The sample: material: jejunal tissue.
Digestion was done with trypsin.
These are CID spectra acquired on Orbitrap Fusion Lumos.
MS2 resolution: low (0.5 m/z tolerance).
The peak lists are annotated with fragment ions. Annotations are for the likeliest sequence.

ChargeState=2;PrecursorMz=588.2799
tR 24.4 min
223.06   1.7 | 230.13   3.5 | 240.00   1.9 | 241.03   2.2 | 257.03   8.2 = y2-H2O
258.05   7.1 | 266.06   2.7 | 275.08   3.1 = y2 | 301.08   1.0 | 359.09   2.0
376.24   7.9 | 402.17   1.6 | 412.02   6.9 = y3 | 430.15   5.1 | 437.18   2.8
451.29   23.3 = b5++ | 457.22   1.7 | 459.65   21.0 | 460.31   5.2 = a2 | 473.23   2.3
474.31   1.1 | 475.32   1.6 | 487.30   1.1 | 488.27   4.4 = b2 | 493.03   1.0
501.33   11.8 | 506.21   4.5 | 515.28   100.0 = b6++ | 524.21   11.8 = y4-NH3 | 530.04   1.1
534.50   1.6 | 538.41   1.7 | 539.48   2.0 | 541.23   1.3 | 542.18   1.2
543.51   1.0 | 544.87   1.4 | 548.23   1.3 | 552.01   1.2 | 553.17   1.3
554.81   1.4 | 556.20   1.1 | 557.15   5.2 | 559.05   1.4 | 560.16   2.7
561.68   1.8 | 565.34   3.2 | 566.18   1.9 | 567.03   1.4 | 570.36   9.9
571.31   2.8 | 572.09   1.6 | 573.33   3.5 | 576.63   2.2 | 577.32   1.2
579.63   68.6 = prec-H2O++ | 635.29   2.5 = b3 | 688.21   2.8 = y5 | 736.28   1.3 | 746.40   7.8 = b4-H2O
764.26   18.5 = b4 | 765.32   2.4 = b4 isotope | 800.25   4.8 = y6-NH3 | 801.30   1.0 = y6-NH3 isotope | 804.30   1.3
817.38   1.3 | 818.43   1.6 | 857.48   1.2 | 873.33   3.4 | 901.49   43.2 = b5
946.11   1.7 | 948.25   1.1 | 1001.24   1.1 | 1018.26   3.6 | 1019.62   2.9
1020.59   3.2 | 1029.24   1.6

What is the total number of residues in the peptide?
A total of 7 residues.

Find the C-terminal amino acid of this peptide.
Q = glutamine.

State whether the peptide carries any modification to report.
Yes. On the peptide: a TMT 6/10/11-plex tag on the N-terminus.

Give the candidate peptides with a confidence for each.
1. [TMT6plex]-EEFEHQQ 0.99

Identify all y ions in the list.
y2, y3 and y5.

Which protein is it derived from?
Heat shock cognate 71 kDa protein (Hspa8, P63017), residues 590 to 596.

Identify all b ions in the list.
b2, b3, b4, b5 and b6.